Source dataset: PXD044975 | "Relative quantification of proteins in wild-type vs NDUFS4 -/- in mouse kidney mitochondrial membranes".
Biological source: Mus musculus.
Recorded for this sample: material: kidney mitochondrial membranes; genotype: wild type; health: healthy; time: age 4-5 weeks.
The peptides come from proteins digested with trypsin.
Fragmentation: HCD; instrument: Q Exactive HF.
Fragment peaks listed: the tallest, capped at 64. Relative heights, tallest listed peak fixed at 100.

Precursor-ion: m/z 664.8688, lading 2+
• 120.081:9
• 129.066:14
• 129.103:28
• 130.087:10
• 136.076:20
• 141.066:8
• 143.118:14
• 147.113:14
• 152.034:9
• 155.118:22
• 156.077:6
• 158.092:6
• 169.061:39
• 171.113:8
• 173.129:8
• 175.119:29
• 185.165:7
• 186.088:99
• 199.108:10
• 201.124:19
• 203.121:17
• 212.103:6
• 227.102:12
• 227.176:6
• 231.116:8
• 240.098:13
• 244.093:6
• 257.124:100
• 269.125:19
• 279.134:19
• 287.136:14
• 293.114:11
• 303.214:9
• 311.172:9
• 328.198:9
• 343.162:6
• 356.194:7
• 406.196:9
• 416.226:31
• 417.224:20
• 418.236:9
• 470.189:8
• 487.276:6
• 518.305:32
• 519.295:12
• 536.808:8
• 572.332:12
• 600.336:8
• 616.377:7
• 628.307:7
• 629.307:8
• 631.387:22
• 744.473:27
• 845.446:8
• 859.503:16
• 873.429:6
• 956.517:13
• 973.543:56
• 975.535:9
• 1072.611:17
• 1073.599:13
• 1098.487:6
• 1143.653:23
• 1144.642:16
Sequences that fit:
1) GQAVNDLITNRK, 99%
PTMs: none
Molecular formula: C55H97N19O19
Calculated monoisotopic mass: 1327.7208 Da
Precursor error: +1.7 ppm
Backbone bonds with an ion: 9 of 11
Protein's organism: Mus musculus
Observed mass: 1327.723 Da
Order taken from the database: G1-Q2, T9-N10
Fragment matches:
y1-H2O	129.103
y1-NH3	130.087
internal AV-CO	143.118
y1	147.113
a2	158.092
b2-NH3	169.061
internal AV	171.113
b2	186.088
internal LI	227.176
b3-NH3	240.098
b3	257.124
y2	303.214
a4	328.198
internal NDL	343.162
b4	356.194
y8++	487.276
y4	518.305
y9++	536.808
y10++	572.332
y5	631.387
y6	744.473
y7	859.503
y8-NH3	956.517
y8	973.543
y9	1072.611
y10	1143.653